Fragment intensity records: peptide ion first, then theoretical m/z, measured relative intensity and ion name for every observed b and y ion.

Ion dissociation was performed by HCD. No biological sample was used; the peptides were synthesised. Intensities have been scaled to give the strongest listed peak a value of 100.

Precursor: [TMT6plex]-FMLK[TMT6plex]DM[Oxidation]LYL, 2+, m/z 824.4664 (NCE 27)
295.165 3 y2
377.239 15 b1
489.814 10 b4²⁺
508.279 8 b2
547.328 86 b5²⁺
555.285 3 y4
620.845 16 b6²⁺
621.363 14 b3
677.387 59 b7²⁺
758.919 100 b8²⁺
1027.570 4 y6
1093.648 4 b5
1140.654 4 y7
1271.694 6 y8

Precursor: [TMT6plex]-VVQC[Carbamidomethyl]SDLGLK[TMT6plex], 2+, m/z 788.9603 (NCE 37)
329.239 100 b1
376.276 61 y1
428.307 52 b2
489.360 16 y2
546.381 47 y3
556.366 30 b3
659.465 60 y4
716.396 13 b4
774.492 11 y5
803.428 6 b5
861.524 18 y6
918.455 66 b6
1021.555 21 y7
1031.539 15 b7
1088.561 22 b8
1149.614 15 y8
1201.645 10 b9
1248.682 24 y9

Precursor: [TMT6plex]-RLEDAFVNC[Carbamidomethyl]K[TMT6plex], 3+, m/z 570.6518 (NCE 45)
193.639 8 b1²⁺
250.181 1 b2²⁺
268.657 1 y2²⁺
314.703 17 b3²⁺
372.216 100 b4²⁺
376.276 25 y1
386.271 7 b1
407.735 18 b5²⁺
481.269 9 b6²⁺
499.355 1 b2
530.803 2 b7²⁺
536.306 22 y2
587.825 2 b8²⁺
628.398 7 b3
650.349 26 y3
743.425 50 b4
749.418 7 y4
814.462 18 b5
896.486 1 y5
961.530 10 b6
967.523 1 y6
1174.642 2 b8

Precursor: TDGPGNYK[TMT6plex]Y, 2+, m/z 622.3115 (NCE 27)
182.081 5 y1
217.082 6 b2
274.103 10 b3
437.237 7 y5²⁺
485.763 73 y6²⁺
514.274 99 y7²⁺
531.775 9 b8²⁺
539.339 100 y2
571.788 9 y8²⁺
702.402 83 y3
816.445 29 y4
873.467 46 y5
970.520 12 y6
1027.541 10 y7

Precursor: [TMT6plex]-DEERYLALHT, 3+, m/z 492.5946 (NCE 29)
120.066 3 y1
257.124 6 y2
345.197 5 b1
380.195 3 b4²⁺
437.251 1 y7²⁺
461.727 1 b5²⁺
474.240 8 b2
501.772 5 y8²⁺
518.269 2 b6²⁺
553.788 30 b7²⁺
566.293 1 y9²⁺
603.282 2 b3
610.330 100 b8²⁺
678.859 5 b9²⁺
1106.568 2 b7

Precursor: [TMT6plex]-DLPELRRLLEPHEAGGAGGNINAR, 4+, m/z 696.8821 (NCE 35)
175.119 100 y1
246.156 8 y2
345.197 82 b1
360.199 7 y3
370.559 3 b7³⁺
445.949 4 b9³⁺
458.281 45 b2
473.283 9 y4
477.285 4 b6²⁺
488.963 33 b10³⁺
521.314 16 b11³⁺
555.334 9 b3
567.000 45 b12³⁺
587.326 6 y5
610.014 58 b13³⁺
612.297 6 y13²⁺
633.693 22 b14³⁺
644.347 12 y6
652.700 12 b15³⁺
660.824 12 y14²⁺
663.356 4 y19³⁺
668.419 4 b9²⁺
671.707 14 b16³⁺
684.377 54 b4
695.387 17 b17³⁺
701.051 47 y20³⁺
701.369 80 y7
732.940 28 b10²⁺
771.415 18 b20³⁺
772.406 16 y8
781.467 6 b11²⁺
814.110 12 y23³⁺
829.427 19 y9
849.996 6 b12²⁺
870.803 5 b23³⁺
886.449 51 y10
957.486 50 y11
1086.529 21 y12
1320.640 6 y14

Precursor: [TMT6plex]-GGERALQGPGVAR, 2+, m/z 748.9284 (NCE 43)
175.119 100 y1
246.156 10 y2
287.192 9 b1
344.213 6 b2
345.224 3 y3
402.246 2 y4
407.243 4 b6²⁺
471.272 6 b7²⁺
473.256 19 b3
499.299 13 y5
499.783 7 b8²⁺
512.804 15 y10²⁺
548.309 4 b9²⁺
556.320 17 y6
576.820 41 b10²⁺
577.325 19 y11²⁺
605.836 2 y12²⁺
626.354 19 b11²⁺
629.357 13 b4
661.873 18 b12²⁺
684.379 15 y7
700.394 3 b5
797.463 15 y8
813.478 6 b6
868.500 20 y9
941.537 6 b7
998.558 5 b8
1152.632 5 b10
1153.644 2 y11
1251.701 4 b11

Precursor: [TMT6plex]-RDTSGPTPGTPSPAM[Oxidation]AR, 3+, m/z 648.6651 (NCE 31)
175.119 8 y1
251.153 17 b2²⁺
281.144 8 y5²⁺
373.187 33 y7²⁺
373.703 17 b5²⁺
422.230 12 b6²⁺
423.711 4 y8²⁺
472.754 79 b7²⁺
500.748 33 y10²⁺
521.280 4 b8²⁺
549.791 25 b9²⁺
561.281 21 y5
599.798 4 y12²⁺
600.315 92 b10²⁺
628.309 4 y13²⁺
692.357 17 b12²⁺
745.366 100 y7
776.402 4 b14²⁺
846.414 8 y8
849.920 4 b15²⁺
903.435 17 y9
944.500 46 b7
1000.488 38 y10
1098.574 4 b9
1101.536 4 y11
1199.622 17 b10

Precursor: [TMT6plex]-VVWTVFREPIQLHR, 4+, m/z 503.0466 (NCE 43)
156.593 5 y2²⁺
175.119 70 y1
213.135 1 y3²⁺
312.178 29 y2
329.239 99 b1
382.232 2 y6²⁺
425.262 36 y3
428.307 100 b2
524.804 4 y8²⁺
553.320 35 y4
559.340 26 b7²⁺
598.338 27 y9²⁺
614.386 22 b3
623.861 29 b8²⁺
647.873 21 y10²⁺
666.405 4 y5
672.387 18 b9²⁺
698.396 18 y11²⁺
715.434 26 b4
728.929 5 b10²⁺
763.457 16 y6
791.436 2 y12²⁺
792.959 2 b11²⁺
814.502 5 b5
892.500 5 y7
961.571 2 b6

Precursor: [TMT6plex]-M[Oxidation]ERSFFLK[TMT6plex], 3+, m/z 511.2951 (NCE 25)
318.718 9 y3²⁺
331.678 58 b3²⁺
375.194 26 b4²⁺
376.276 96 y1
448.729 11 b5²⁺
489.360 100 y2
513.819 57 y6²⁺
522.263 13 b6²⁺
578.340 37 y7²⁺
636.428 60 y3
783.497 36 y4
870.529 34 y5

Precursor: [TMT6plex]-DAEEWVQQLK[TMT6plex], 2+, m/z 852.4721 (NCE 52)
345.197 100 b1
376.276 17 y1
416.234 43 b2
489.360 6 y2
545.277 81 b3
617.418 1 y3
674.319 63 b4
860.399 9 b5
959.467 1 b6

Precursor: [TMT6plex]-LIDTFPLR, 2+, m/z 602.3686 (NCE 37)
175.119 62 y1
288.203 2 y2
343.254 39 b1
385.256 16 y3
456.338 17 b2
532.324 8 y4
571.365 94 b3
633.372 100 y5
672.413 46 b4
748.399 12 y6
819.481 39 b5
861.483 17 y7
916.534 4 b6
1029.618 11 b7

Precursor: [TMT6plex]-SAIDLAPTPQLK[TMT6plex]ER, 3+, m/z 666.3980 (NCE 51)
175.119 14 y1
304.162 2 y2
317.202 25 b1
388.239 37 b2
500.311 3 y6²⁺
501.323 15 b3
616.350 100 b4
661.419 2 y3
729.434 12 b5
774.503 1 y4
800.472 4 b6
999.615 4 y6
1197.715 2 y8